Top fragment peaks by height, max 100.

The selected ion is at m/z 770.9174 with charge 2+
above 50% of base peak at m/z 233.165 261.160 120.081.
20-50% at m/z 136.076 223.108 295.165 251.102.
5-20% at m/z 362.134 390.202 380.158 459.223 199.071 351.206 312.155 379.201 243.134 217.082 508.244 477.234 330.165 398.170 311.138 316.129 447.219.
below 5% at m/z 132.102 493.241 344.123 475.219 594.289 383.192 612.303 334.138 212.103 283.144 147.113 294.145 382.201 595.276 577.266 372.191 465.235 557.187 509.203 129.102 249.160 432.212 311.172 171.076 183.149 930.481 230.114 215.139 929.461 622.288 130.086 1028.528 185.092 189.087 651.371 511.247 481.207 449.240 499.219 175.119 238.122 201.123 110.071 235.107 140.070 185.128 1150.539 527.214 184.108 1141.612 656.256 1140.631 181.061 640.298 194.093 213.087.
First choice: QTVALVYDYDIIK (90%)
PTMs: none | Molecular formula: C72H113N15O22 | Calculated mass: 1539.8185 Da | Error: +1.2 ppm | Cleavages seen: 6 of 12 | Protein: GPI transamidase component PIG-T (LOC126911522, A0A2H1VA38) | Residues: 234-246 | Observed mass: 1539.820 Da
Fragment matches: y1-H2O 129.10, y1-NH3 130.09, Y immonium 136.08, y1 147.11, b2-H2O 212.10, b2-NH3 213.09, b2 230.11, b3-H2O 311.17, b3-NH3 312.16, b4-NH3 383.19, y7 2+ 465.24, y5 651.37, y7 929.46, y8 1028.53, y9 1141.61, b10-H2O 1150.54

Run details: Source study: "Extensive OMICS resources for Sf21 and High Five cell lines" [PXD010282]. Organisms in this study: Spodoptera frugiperda and Trichoplusia ni. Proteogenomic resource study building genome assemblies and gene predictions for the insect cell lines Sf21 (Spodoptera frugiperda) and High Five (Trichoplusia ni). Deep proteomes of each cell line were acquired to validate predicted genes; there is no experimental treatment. Recorded for this sample: strain: Sf21; material: cells; extract: tryptic peptides, high pH reversed-phase prefractionated; method: MaxQuant Andromeda peak list, HCD FTMS. enzyme=trypsin. Peaks come from MaxQuant's processed lists, in which most multiply charged fragments are given as 1+.